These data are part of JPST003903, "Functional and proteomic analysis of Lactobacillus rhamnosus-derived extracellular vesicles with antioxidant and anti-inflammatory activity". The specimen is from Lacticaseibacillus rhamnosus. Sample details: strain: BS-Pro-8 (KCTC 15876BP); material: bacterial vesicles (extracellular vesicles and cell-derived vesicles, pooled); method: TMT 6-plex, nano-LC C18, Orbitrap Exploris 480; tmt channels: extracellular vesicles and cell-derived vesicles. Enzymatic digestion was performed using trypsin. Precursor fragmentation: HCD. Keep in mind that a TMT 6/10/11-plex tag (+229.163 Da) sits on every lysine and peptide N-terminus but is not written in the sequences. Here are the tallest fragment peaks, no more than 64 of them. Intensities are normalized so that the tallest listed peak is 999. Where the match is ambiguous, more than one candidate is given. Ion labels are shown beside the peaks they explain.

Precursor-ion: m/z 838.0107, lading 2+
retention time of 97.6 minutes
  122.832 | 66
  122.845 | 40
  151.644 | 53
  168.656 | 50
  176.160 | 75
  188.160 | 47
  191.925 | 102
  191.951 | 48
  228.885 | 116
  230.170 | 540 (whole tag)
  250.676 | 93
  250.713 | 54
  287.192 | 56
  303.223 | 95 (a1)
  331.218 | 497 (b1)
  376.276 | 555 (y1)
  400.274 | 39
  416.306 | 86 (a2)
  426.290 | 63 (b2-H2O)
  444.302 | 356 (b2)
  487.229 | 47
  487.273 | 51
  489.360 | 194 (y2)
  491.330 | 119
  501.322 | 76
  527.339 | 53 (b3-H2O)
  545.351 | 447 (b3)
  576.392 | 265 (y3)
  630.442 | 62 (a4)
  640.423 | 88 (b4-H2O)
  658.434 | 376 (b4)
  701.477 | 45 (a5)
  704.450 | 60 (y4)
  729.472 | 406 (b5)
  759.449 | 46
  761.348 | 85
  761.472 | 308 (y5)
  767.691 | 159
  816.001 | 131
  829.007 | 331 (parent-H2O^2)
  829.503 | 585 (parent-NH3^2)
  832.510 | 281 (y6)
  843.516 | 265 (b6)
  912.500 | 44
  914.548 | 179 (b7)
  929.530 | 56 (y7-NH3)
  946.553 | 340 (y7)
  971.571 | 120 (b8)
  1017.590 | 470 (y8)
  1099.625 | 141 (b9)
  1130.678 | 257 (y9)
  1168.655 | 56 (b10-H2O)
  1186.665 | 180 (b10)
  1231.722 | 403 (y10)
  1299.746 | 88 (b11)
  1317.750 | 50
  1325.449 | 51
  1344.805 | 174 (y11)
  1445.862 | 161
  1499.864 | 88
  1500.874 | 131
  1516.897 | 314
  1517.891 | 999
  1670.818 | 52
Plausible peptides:
  TITLANAGQSIK, 99%
Modified residues: only the fixed ones; Bond coverage: 11 of 11; Residues the ladder does not order: none